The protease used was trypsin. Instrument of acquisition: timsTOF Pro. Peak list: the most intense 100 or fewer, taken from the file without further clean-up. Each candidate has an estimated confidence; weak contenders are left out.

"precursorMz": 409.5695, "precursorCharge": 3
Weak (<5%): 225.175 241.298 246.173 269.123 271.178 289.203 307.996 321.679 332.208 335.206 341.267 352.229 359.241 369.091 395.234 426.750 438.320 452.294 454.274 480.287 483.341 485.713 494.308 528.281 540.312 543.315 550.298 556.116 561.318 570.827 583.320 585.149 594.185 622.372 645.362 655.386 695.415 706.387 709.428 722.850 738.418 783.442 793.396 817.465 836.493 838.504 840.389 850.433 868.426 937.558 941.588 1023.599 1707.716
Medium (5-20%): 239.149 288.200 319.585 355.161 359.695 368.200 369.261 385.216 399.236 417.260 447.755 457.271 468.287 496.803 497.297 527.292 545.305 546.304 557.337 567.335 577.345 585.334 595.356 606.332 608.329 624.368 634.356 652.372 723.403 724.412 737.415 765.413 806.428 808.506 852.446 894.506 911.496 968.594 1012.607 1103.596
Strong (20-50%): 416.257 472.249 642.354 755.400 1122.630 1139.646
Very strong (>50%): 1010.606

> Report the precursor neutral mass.
A neutral mass of 1225.687 Da follows from (m/z − 1.00728) × 3.

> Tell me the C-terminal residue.
Residue: arginine (R).

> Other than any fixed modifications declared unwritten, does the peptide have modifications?
Nope.

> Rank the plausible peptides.
SEVRLPEGALR (99%)

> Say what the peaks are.
288.200 (y2), 359.241 (y3), 416.257 (y4), 545.305 (y5), 642.354 (y6), 321.679 (y6++), 1010.606 (y9), 1139.646 (y10), 472.249 (b4), 585.334 (b5), 271.178 (y2-NH3), 399.236 (y4-NH3), 527.292 (y5-H2O), 528.281 (y5-NH3), 737.415 (y7-H2O), 894.506 (y8-NH3), 447.755 (y8-NH3++), 496.803 (y9-H2O++), 497.297 (y9-NH3++), 1122.630 (y10-NH3), 561.318 (y10-H2O++), 567.335 (b5-H2O), 850.433 (b8-H2O), 557.337 (a5), 355.161 (internal-PEGA), 369.261 (internal-VRL), 385.216 (internal-EVR), 417.260 (y4 iso1), 546.304 (y5 iso1), 738.418 (y7-H2O iso1)

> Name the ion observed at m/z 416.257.
m/z 416.257 corresponds to y4, i.e. the last 4 residues (GALR), charge 1+.